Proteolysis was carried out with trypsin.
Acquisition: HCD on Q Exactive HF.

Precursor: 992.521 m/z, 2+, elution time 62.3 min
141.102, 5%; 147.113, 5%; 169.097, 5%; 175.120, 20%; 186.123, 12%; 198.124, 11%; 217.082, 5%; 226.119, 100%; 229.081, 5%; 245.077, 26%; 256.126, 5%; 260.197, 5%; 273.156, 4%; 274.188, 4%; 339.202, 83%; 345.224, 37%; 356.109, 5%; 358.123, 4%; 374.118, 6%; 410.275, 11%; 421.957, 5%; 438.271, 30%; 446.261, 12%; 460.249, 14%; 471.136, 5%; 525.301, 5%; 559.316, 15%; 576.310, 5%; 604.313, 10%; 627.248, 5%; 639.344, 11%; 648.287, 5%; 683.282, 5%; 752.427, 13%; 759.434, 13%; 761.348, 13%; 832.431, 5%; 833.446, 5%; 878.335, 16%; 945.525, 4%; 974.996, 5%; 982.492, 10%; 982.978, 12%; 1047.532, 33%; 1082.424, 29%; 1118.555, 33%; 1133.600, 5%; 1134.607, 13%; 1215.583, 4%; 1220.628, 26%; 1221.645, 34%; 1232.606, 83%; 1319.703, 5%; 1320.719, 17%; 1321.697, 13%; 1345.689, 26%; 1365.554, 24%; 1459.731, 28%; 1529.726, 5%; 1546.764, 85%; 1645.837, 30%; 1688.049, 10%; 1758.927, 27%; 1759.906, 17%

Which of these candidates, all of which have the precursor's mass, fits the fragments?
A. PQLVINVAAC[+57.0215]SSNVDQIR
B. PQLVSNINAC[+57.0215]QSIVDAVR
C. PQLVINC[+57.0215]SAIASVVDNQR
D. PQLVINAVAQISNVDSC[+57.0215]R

B, i.e. PQLVSNINAC[+57.0215]QSIVDAVR. Count the b and y ions that match: 7 for A, 20 for B, 7 for C and 7 for D.

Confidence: near certain
Peak labels: {"b2": 226.119, "y14": 1546.764, "b3": 339.202, "y11": 1232.606, "y3": 345.224, "y10": 1118.555, "y9": 1047.532, "y15": 1645.837, "b4": 438.271, "y13": 1459.731, "y16": 1758.927, "y12": 1345.689, "y1": 175.120, "y5": 559.316, "y4": 460.249, "b7": 752.427, "y7": 759.434, "a2": 198.124, "a4": 410.275, "b6": 639.344, "b5": 525.301, "y14-NH3": 1529.726, "y11-NH3": 1215.583, "y2": 274.188}